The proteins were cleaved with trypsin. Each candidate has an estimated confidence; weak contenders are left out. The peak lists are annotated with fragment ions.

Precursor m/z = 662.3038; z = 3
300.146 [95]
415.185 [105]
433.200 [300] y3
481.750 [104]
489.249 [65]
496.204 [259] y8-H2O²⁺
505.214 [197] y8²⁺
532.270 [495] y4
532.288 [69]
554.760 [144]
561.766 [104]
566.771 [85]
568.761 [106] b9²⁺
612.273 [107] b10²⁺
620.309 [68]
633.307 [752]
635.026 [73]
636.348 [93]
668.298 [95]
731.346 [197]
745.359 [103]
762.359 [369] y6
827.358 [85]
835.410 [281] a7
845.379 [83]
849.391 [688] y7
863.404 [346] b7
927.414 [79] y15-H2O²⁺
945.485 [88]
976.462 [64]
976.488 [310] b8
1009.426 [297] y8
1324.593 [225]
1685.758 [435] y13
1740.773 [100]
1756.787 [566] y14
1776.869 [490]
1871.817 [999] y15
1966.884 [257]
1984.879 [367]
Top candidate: IDAFREMIC(+57.02)SETVEER
Reliability: 99%
Competing matches: none
Calculated monoisotopic mass: 1983.9030 Da; Precursor mass error: -6.8 ppm; Bond coverage: 9 of 15; Neutral mass: 1983.890 Da; Order not shown by the fragments: F4-M7, E11-T12, E14-R16